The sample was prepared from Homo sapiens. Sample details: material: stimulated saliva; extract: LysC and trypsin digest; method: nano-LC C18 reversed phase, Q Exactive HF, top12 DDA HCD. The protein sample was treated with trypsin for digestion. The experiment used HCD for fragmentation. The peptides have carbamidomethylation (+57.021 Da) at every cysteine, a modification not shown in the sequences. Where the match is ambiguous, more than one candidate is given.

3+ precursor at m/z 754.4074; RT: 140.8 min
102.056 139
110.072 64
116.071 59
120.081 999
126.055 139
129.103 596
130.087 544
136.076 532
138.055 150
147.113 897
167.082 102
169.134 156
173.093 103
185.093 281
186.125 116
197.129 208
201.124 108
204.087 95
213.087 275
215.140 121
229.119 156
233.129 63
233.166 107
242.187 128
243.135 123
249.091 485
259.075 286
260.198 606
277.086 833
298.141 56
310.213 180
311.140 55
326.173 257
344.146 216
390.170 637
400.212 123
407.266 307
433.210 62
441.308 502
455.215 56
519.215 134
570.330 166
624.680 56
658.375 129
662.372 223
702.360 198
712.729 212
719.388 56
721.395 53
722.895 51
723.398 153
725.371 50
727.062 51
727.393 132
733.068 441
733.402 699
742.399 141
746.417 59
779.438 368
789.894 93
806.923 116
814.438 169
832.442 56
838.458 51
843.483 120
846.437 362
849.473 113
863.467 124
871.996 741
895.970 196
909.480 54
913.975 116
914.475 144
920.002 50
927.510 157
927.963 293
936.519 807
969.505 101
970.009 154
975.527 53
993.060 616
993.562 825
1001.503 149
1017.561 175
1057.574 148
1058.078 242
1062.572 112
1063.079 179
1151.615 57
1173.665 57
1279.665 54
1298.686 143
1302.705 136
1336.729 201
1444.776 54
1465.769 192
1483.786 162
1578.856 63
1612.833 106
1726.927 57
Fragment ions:
m/z 102.056: imm. E
m/z 120.081: imm. F
m/z 129.103: y1-H2O
m/z 130.087: y1-NH3
m/z 136.076: imm. Y
m/z 147.113: y1
m/z 186.125: internal-GK
m/z 213.087: b2-CH4SO
m/z 215.140: internal-EL-CO
m/z 242.187: y2-H2O
m/z 243.135: internal-EL
m/z 249.091: a2
m/z 259.075: b2-H2O
m/z 260.198: y2
m/z 277.086: b2
m/z 311.140: internal-YF
m/z 326.173: b3-CH4SO
m/z 390.170: b3
m/z 407.266: y3
m/z 455.215: b4-CH4SO
m/z 519.215: b4
m/z 570.330: y4
m/z 624.680: y15^3+
m/z 658.375: y10^2+
m/z 662.372: y16^3+
m/z 722.895: y11^2+
m/z 733.068: prec-CH4SO^3+
m/z 733.402: prec-CH4SO^3+ 13C
m/z 779.438: y12^2+
m/z 789.894: b13^2+
m/z 843.483: y13^2+
m/z 846.437: b14^2+
m/z 871.996: y14^2+
m/z 927.510: y15-H2O^2+
m/z 927.963: b15^2+
m/z 936.519: y15^2+
m/z 975.527: y7
m/z 993.060: y16^2+
m/z 993.562: y16^2+ 13C
m/z 1001.503: b16^2+
m/z 1057.574: y17^2+
m/z 1058.078: y17^2+ 13C
m/z 1444.776: y11
Best candidate: M(+15.99)ELEGKLEALREYLYFLK
Est. probability: 99%
Other possibilities: n/a
Calculated mass: 2260.1813 Da
Backbone bonds with an ion: 14 of 17
Protein: Keratin, type II cytoskeletal 78 (KRT78, Q8N1N4)
Residues: 230-247
Stretches of unproven order: A9-R11, E12-Y13